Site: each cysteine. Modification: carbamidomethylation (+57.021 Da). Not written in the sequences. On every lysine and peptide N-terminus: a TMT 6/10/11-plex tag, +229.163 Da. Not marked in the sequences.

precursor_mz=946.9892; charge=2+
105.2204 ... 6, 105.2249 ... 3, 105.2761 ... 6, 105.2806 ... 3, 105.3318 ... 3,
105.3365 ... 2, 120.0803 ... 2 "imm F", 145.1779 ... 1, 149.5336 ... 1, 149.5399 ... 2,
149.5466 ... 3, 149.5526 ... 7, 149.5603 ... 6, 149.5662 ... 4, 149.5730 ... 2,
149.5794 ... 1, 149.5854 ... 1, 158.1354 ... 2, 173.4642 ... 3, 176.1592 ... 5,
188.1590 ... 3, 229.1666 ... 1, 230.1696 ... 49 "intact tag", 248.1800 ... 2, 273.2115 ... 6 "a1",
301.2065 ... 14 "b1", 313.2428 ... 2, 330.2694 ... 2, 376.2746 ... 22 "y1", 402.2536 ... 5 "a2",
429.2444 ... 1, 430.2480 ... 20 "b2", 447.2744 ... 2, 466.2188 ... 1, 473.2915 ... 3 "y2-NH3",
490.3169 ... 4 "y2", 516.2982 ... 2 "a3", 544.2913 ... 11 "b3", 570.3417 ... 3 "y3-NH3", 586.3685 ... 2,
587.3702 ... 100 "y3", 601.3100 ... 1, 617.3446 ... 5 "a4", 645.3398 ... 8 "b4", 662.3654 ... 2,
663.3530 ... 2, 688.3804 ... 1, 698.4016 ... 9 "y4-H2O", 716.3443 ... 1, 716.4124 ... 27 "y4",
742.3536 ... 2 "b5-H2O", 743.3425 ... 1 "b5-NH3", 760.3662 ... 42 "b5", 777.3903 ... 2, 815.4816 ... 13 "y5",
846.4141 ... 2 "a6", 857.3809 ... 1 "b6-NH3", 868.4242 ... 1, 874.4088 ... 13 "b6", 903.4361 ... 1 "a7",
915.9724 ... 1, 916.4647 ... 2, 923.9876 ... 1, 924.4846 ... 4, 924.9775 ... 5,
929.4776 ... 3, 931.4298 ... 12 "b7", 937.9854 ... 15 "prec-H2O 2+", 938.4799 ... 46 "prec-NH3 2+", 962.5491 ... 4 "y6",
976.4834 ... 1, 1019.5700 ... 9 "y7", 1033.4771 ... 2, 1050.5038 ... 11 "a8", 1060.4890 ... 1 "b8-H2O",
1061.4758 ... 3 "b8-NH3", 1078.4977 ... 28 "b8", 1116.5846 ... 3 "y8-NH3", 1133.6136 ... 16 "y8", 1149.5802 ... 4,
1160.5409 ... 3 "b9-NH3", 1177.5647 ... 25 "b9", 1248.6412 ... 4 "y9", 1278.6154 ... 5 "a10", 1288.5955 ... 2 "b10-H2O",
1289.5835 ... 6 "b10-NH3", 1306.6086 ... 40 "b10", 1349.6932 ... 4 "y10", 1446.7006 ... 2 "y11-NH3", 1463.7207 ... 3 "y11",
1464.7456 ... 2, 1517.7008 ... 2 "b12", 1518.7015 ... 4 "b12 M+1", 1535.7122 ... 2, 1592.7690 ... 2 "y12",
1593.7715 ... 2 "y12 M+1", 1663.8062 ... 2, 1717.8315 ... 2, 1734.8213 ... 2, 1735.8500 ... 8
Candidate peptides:
1) AENTDNGFVEPNK [99%]
Mods: only the fixed ones; Calculated monoisotopic mass: 1891.9682 Da; Cleavages seen: 12 of 12; From protein: lytic cellulose monooxygenase (C4-dehydrogenating) (CTHT_0025030, G0S5P8); Position in protein: 58-70; Species: Chaetomium thermophilum; Observed mass: 1891.964 Da; Order not shown by the fragments: none

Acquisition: This sample is of Thermochaetoides thermophila origin. The sample: strain: CGMCC 3.17990; material: mycelium; medium: CCM medium; time: 3 days growth; temperature: 30, 50 and 55 °C mixed in one TMT set; fraction: 4. Peptides were generated by digestion with trypsin. Instrument = Q Exactive Plus; fragmentation = HCD.